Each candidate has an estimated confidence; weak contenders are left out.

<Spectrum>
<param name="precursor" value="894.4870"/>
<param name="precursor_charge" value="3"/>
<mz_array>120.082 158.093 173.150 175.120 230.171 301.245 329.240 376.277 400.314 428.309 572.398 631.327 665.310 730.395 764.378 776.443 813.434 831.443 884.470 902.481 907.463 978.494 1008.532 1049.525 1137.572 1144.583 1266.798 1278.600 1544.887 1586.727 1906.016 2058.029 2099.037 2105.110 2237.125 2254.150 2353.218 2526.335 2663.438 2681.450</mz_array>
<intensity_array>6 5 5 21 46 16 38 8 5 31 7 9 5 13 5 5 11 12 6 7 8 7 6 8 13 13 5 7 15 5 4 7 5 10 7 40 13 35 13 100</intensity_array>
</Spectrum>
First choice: [+229.1629]-VVPVNK[+229.1629]GNYDETMAAGIAAFR (prob. 99%)
Mods: a TMT 6/10/11-plex tag on the N-terminus and a TMT 6/10/11-plex tag on K6
Elemental formula: C114[13C]8H195N29[15N]2O34S
Monoisotopic mass: 2680.4413 Da
Backbone bonds with an ion: 10 of 20
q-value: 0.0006
From protein: sn-glycerol-3-phosphate-binding periplasmic protein UgpB (ugpB, Q0K995)
Measured neutral mass: 2680.439 Da
Residues the ladder does not order: P3-V4, N5-K6, G7-N8, Y9-D10, T12-M13, A14-G16, I17-F20
Annotated peaks: 175.120 -> y1, 776.443 -> y8, 1008.532 -> y10, 1137.572 -> y11, 1586.727 -> y15, 2058.029 -> y17, 2254.150 -> y19, 2353.218 -> y20, 329.240 -> b1, 428.309 -> b2, 1266.798 -> b8, 1544.887 -> b10, 1906.016 -> b13, 2105.110 -> b16, 158.093 -> y1-NH3, 2237.125 -> y19-NH3, 301.245 -> a1, 400.314 -> a2, 2681.450 -> parent, 120.082 -> imm. F, 230.171 -> tag ion

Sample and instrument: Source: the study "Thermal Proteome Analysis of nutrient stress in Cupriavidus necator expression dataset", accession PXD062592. The sample material stems from Cupriavidus necator H16. Sample details: strain: H16; material: cells. Protease used: trypsin. Measurements were performed with Q Exactive as the instrument. Fragment m/z values are singly charged equivalents where a charge could be assigned, and as recorded otherwise.